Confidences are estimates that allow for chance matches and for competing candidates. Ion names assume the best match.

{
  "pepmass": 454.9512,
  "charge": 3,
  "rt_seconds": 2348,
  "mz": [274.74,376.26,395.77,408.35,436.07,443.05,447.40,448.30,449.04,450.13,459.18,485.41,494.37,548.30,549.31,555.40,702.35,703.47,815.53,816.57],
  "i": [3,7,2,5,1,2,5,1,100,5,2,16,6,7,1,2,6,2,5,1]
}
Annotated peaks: 376.26 is y1 | 447.40 is y2 | 548.30 is y3 | 274.74 is y3^2 | 555.40 is b3 | 702.35 is b4 | 815.53 is b5 | 408.35 is b5^2 | 494.37 is b7^2 | 485.41 is b7-H2O^2 | 449.04 is parent-H2O^3 | 448.30 is y2 iso1 | 549.31 is y3 iso1 | 703.47 is b4 iso1 | 816.57 is b5 iso1
Best hit: [TMT6plex]-LPDFLTAK[TMT6plex]
Probability correct: 99%
PTMs: a TMT 6/10/11-plex tag on the N-terminus and a TMT 6/10/11-plex tag on K8
Elemental formula: C59[13C]8H109N11[15N]2O16
Precursor error: -0.5 ppm
Cleavages seen: 5 of 7
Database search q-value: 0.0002
Protein: Apoptosis inhibitor 5 (API5, Q9BZZ5)
Residues: 357-364

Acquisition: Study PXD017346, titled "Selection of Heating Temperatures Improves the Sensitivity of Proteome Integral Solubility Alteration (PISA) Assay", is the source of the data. The sample is from Homo sapiens. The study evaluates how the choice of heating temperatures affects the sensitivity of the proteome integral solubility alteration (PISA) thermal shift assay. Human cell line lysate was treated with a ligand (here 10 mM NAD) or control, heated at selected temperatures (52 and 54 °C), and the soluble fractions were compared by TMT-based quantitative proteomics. The sample: material: cell line lysate. The digest was prepared with trypsin. Spectra were acquired by CID fragmentation; the instrument was Orbitrap Fusion. Fragment m/z values are accurate only to about 0.5.